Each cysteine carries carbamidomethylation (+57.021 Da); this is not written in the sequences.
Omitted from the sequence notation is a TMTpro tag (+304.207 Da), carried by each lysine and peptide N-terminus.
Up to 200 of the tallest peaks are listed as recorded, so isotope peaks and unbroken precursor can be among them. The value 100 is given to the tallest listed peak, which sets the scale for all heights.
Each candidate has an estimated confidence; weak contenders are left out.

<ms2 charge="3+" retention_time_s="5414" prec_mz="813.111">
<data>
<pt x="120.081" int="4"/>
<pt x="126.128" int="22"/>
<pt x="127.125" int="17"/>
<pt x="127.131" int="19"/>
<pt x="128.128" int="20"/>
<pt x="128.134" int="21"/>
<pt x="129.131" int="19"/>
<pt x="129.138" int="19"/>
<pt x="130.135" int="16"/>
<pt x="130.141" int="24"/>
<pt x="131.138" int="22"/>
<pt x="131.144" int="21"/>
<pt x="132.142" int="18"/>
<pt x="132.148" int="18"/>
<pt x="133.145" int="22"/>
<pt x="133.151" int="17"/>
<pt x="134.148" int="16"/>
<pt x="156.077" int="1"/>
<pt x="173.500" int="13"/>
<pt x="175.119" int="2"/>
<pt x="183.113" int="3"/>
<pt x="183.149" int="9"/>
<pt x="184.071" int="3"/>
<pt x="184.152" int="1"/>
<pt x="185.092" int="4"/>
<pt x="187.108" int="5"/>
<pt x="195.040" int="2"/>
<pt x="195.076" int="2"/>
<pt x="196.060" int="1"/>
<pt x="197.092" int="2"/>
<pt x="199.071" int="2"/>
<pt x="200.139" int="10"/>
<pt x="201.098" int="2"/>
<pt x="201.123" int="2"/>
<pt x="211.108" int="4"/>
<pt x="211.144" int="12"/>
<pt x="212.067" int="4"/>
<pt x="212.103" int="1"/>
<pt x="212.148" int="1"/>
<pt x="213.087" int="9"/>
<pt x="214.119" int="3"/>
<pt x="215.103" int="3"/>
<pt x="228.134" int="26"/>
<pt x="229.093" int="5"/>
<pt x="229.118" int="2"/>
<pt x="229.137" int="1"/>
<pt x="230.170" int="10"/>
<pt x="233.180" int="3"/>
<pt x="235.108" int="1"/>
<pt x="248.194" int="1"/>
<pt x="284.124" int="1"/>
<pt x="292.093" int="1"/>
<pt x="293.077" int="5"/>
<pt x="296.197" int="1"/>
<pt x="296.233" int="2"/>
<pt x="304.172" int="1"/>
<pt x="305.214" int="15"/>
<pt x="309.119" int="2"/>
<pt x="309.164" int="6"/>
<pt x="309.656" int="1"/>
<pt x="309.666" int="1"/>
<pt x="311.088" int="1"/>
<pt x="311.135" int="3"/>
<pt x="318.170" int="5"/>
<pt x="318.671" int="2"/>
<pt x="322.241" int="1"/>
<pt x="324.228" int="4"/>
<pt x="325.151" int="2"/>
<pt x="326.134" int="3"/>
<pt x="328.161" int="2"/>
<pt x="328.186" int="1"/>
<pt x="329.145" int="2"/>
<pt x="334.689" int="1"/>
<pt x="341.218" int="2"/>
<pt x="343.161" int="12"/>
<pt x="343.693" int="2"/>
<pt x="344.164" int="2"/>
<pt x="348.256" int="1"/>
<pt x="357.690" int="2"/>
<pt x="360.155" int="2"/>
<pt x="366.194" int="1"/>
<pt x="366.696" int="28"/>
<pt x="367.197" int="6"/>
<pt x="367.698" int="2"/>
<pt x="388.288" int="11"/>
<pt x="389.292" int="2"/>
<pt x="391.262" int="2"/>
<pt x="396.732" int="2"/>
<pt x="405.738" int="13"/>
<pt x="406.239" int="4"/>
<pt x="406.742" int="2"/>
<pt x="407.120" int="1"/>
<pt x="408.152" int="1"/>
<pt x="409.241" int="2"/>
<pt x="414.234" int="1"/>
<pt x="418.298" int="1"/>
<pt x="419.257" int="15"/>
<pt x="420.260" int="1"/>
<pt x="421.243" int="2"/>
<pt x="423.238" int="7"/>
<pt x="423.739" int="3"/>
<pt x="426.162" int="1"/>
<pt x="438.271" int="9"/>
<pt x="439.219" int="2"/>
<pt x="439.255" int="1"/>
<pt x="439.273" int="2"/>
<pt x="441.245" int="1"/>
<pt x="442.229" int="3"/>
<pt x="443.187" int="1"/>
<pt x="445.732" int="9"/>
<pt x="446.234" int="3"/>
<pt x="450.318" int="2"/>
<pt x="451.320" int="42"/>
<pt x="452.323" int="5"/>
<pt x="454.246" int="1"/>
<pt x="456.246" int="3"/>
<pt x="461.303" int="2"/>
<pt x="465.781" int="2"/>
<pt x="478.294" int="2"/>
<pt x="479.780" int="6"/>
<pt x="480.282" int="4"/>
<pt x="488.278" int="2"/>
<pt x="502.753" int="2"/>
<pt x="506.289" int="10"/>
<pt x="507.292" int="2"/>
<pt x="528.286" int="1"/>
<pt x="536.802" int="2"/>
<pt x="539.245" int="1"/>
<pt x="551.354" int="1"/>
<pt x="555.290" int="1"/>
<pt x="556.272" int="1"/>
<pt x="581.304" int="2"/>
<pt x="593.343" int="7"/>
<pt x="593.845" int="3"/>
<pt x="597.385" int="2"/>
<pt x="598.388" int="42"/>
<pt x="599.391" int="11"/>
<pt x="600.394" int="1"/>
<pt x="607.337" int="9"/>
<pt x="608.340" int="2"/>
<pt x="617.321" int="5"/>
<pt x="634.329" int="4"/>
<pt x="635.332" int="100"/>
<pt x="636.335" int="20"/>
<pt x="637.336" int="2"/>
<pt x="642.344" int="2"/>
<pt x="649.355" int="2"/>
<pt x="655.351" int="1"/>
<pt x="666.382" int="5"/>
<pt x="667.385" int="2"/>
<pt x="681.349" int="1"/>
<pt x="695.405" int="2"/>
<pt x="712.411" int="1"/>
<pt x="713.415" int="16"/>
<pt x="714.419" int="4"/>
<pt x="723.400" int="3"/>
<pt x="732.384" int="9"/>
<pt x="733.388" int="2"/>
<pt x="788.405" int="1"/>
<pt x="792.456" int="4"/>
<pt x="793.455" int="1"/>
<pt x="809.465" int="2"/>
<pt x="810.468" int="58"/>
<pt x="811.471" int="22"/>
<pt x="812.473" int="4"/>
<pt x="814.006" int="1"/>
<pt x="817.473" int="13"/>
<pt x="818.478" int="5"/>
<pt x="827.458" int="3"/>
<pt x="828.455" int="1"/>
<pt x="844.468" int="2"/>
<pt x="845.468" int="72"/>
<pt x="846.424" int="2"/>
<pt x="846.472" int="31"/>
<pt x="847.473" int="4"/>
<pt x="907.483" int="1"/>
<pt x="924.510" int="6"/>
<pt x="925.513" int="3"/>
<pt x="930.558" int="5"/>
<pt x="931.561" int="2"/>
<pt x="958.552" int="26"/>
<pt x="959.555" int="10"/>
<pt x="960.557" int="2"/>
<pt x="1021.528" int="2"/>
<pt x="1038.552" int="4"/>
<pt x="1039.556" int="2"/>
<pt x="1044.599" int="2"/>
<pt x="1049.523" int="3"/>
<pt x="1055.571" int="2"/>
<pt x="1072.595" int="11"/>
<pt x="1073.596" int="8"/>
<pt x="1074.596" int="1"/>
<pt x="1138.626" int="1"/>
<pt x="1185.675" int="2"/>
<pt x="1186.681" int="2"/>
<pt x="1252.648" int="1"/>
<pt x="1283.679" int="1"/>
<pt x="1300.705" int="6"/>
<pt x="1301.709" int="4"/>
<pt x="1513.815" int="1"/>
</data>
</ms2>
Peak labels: 451.320: y_1+ | 598.388: y_2+ | 713.415: y_3+ | 810.468: y_4+ | 405.738: y_4++ | 924.510: y_5+ | 1038.552: y_6+ | 1252.648: y_8+ | 419.257: b_1+ | 506.289: b_2+ | 635.332: b_3+ | 732.384: b_4+ | 845.468: b_5+ | 958.552: b_6+ | 1072.595: b_7+ | 1185.675: b_8+ | 1300.705: b_9+ | 1513.815: b_11+ | 695.405: y_3-H2O+ | 792.456: y_4-H2O+ | 396.732: y_4-H2O++ | 907.483: y_5-NH3+ | 454.246: y_5-NH3++ | 1021.528: y_6-NH3+ | 844.468: y_12-H2O++ | 488.278: b_2-H2O+ | 617.321: b_3-H2O+ | 827.458: b_5-H2O+ | 1055.571: b_7-NH3+ | 1283.679: b_9-NH3+ | 391.262: a_1+ | 478.294: a_2+ | 607.337: a_3+ | 817.473: a_5+ | 930.558: a_6+ | 1044.599: a_7+ | 183.149: int. PL-CO | 185.092: int. PD-CO | 187.108: int. DV-CO | 200.139: int. IN-CO | 201.098: int. NN-CO | 201.123: int. LD-CO | 211.144: int. PL | 212.103: int. NP | 213.087: int. PD | 214.119: int. VN | 215.103: int. DV | 228.134: int. IN | 229.093: int. NN | 229.118: int. LD | 324.228: int. PLI | 328.161: int. VNN | 328.186: int. LDV | 329.145: int. DVN | 341.218: int. LIN | 343.161: int. NLD | 360.155: int. PDF | 438.271: int. PLIN | 442.229: int. NLDV | 443.187: int. DVNN | 456.246: int. INLD | 551.354: int. PLINL | 666.382: int. PLINLD | 120.081: imm F | 305.214: tag ion | 126.128: reporter | 127.125: reporter | 127.131: reporter | 128.128: reporter | 128.134: reporter | 129.131: reporter | 129.138: reporter | 130.135: reporter | 130.141: reporter | 131.138: reporter | 131.144: reporter | 132.142: reporter | 132.148: reporter | 133.145: reporter | 133.151: reporter | 134.148: reporter | 184.152: int. PL-CO isotope | 212.148: int. PL isotope | 229.137: int. IN isotope | 344.164: int. NLD isotope | 406.239: y_4++ isotope | 406.742: y_4++ 2nd isotope | 420.260: b_1+ isotope | 439.273: int. PLIN isotope | 452.323: y_1+ isotope | 507.292: b_2+ isotope | 599.391: y_2+ isotope | 600.394: y_2+ 2nd isotope | 608.340: a_3+ isotope | 636.335: b_3+ isotope | 637.336: b_3+ 2nd isotope | 667.385: int. PLINLD isotope | 714.419: y_3+ isotope | 733.388: b_4+ isotope | 793.455: y_4-H2O+ isotope | 811.471: y_4+ isotope | 812.473: y_4+ 2nd isotope | 818.478: a_5+ isotope | 828.455: b_5-H2O+ isotope | 846.472: b_5+ isotope | 847.473: b_5+ 2nd isotope | 925.513: y_5+ isotope | 931.561: a_6+ isotope | 959.555: b_6+ isotope | 960.557: b_6+ 2nd isotope | 1039.556: y_6+ isotope | 1073.596: b_7+ isotope | 1074.596: b_7+ 2nd isotope | 1186.681: b_8+ isotope | 1301.709: b_9+ isotope
Peptide matches:
- NSEPLINLDVNNPDFK	near certain
Elemental formula: C96[13C]14H175N23[15N]4O34
Bond coverage: 15 of 15
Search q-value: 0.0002
Precursor neutral mass: 2436.311 Da

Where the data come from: Sample species: Rattus norvegicus. Experimental condition: material: whole brain. The digestion used trypsin. For these measurements the instrument was Orbitrap Fusion and fragmentation was done by HCD.